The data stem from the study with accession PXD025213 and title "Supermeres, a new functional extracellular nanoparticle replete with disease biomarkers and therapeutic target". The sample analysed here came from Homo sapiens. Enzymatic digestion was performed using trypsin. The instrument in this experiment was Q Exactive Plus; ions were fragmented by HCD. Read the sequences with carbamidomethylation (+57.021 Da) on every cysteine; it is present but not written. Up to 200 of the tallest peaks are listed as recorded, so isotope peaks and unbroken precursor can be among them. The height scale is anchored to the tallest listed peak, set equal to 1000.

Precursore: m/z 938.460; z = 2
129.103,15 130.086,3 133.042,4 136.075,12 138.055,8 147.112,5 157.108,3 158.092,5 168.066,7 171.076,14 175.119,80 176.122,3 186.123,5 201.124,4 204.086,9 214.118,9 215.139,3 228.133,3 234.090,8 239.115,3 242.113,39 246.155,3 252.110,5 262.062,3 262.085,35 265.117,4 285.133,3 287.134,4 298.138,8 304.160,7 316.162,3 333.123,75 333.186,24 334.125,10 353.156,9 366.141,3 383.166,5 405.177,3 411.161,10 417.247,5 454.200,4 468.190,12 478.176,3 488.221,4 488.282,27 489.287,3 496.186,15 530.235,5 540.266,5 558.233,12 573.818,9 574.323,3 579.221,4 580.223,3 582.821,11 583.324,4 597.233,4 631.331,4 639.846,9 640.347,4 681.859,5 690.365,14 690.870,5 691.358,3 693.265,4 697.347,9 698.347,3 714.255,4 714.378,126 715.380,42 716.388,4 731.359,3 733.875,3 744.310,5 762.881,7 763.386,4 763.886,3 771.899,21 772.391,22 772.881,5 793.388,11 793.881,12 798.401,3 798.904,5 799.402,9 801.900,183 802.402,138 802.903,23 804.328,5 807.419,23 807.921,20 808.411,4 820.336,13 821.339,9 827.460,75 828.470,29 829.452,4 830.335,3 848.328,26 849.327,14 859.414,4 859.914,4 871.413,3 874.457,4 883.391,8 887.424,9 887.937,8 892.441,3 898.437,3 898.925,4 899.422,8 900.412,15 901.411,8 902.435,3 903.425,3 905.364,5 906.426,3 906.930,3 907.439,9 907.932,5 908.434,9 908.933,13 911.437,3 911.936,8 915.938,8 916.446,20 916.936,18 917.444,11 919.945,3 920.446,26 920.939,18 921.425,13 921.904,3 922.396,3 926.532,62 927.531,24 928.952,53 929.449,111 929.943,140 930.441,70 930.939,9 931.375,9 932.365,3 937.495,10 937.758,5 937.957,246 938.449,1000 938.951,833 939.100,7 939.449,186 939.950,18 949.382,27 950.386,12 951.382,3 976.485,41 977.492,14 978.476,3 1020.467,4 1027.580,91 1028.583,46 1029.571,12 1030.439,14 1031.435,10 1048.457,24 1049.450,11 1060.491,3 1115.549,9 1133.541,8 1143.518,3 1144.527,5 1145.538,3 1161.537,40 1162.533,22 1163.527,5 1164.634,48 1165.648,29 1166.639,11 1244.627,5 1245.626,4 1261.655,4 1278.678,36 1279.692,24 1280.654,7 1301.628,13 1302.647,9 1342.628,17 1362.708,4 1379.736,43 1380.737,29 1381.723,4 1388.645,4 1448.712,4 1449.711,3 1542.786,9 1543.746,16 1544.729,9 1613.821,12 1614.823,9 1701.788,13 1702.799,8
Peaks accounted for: 175.119: y1; 304.160: y2; 417.247: y3; 488.282: y4; 714.378: y6; 827.460: y7; 926.532: y8; 1027.580: y9; 1164.634: y10; 582.821: y10 2+; 1278.678: y11; 639.846: y11 2+; 1379.736: y12; 690.365: y12 2+; 1542.786: y13; 771.899: y13 2+; 1613.821: y14; 807.419: y14 2+; 887.424: y15 2+; 262.085: b2; 333.123: b3; 496.186: b4; 597.233: b5; 848.328: b7; 949.382: b8; 1048.457: b9; 1161.537: b10; 157.108: y1-H2O; 158.092: y1-NH3; 287.134: y2-NH3; 697.347: y6-NH3; 573.818: y10-H2O 2+; 1261.655: y11-NH3; 631.331: y11-NH3 2+; 1362.708: y12-NH3; 681.859: y12-NH3 2+; 798.401: y14-H2O 2+; 798.904: y14-NH3 2+; 478.176: b4-H2O; 579.221: b5-H2O; 693.265: b6-H2O; 830.335: b7-H2O; 931.375: b8-H2O; 932.365: b8-NH3; 1030.439: b9-H2O; 1143.518: b10-H2O; 234.090: a2; 468.190: a4; 820.336: a7; 1133.541: a10; 928.952: precursor-H2O 2+; 929.449: precursor-NH3 2+; 937.957: precursor 2+; 201.124: internal-TV; 239.115: internal-HT; 252.110: internal-NH; 265.117: internal-YT; 298.138: internal-PEA; 353.156: internal-TNH; 540.266: internal-PEALE; 133.042: imm. C(cam); 136.075: imm. Y; 176.122: y1 13C; 334.125: b3 13C; 489.287: y4 13C; 574.323: y10-H2O 2+ 13C; 580.223: b5-H2O 13C; 583.324: y10 2+ 13C; 640.347: y11 2+ 13C; 690.870: y12 2+ 13C; 698.347: y6-NH3 13C; 715.380: y6 13C; 716.388: y6 13C2; 799.402: y14-NH3 2+ 13C; 807.921: y14 2+ 13C; 821.339: a7 13C; 828.470: y7 13C; 849.327: b7 13C; 927.531: y8 13C; 929.943: precursor-NH3 2+ 13C; 930.441: precursor-NH3 2+ 13C2; 930.939: precursor-NH3 2+ 13C3; 950.386: b8 13C; 951.382: b8 13C2; 1028.583: y9 13C; 1031.435: b9-H2O 13C; 1144.527: b10-H2O 13C; 1145.538: b10-H2O 13C2; 1162.533: b10 13C; 1163.527: b10 13C2; 1279.692: y11 13C; 1380.737: y12 13C; 1614.823: y14 13C
Call: TCAYTNHTVLPEALER picked at isotope +1, 90%
PTMs: only the fixed ones
Formula: C80H127N23O27S
Calculated mass: 1873.8992 Da
Intensity explained: 40%
Order taken from the database: P11-E12
Probable co-eluting peptide: GTDHFWRPAAQFESAR, 2+, precursor 938.45. Ions: 246.155: y2; 333.186: y3; 411.161: b4; 558.233: b5; 744.310: b6; 900.412: b7; 976.485: y9